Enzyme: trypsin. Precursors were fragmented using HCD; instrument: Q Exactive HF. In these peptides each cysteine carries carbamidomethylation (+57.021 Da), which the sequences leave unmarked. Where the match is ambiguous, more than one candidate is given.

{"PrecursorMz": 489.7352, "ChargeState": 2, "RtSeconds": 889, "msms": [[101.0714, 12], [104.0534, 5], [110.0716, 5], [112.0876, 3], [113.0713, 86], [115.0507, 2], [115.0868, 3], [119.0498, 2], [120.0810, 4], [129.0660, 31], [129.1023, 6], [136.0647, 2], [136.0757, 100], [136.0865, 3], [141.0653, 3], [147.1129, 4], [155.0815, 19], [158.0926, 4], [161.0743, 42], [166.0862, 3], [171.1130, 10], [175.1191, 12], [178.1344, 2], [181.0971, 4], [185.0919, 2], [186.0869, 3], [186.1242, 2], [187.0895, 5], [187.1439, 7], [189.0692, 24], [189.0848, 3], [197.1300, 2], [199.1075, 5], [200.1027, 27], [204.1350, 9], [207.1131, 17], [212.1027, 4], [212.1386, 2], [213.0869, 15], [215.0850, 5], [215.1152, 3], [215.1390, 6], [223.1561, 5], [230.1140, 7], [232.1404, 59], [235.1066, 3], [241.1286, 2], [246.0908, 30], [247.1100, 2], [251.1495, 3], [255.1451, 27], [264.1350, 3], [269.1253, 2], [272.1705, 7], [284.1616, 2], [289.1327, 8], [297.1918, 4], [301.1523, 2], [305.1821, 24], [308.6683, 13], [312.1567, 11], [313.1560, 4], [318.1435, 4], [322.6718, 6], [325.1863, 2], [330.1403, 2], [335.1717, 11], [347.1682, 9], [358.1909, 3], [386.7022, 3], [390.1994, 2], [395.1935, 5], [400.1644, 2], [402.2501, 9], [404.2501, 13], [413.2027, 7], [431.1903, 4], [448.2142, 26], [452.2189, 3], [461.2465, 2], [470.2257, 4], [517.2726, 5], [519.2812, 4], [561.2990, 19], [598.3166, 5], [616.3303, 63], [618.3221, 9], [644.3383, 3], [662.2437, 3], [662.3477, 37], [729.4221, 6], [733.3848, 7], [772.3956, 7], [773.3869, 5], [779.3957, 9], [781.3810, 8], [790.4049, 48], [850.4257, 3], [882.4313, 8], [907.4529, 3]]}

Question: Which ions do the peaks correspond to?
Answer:
| m/z | ion |
|---|---|
| 104.0534 | M immonium |
| 112.0876 | R-NH3 immonium |
| 158.0926 | y1-NH3 |
| 161.0743 | a2 |
| 175.1191 | y1 |
| 189.0692 | b2 |
| 212.1027 | int. GAT-H2O |
| 215.1152 | y2-NH3 |
| 230.1140 | int. GAT |
| 232.1404 | y2 |
| 246.0908 | b3 |
| 322.6718 | y6-H2O 2+ |
| 330.1403 | y3-NH3 |
| 347.1682 | y3 |
| 358.1909 | y7-H2O 2+ |
| 386.7022 | y8-H2O 2+ |
| 400.1644 | b5-H2O |
| 431.1903 | y4-NH3 |
| 448.2142 | y4 |
| 452.2189 | y9-H2O 2+ |
| 561.2990 | y5 |
| 644.3383 | y6-H2O |
| 662.3477 | y6 |
| 733.3848 | y7 |
| 772.3956 | y8-H2O |
| 790.4049 | y8 |

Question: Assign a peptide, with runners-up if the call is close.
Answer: GMGATLTDGR - 90%
Likely co-fragmented peptide: AGAYPDVTGK, charge 2, m/z 489.75; its peaks: b2 129.0660, y1 147.1129, b3 200.1027, y2 204.1350, y3 305.1821, y4 404.2501, y5 519.2812, y6 616.3303, y7 779.3957, y8 850.4257, y9 907.4529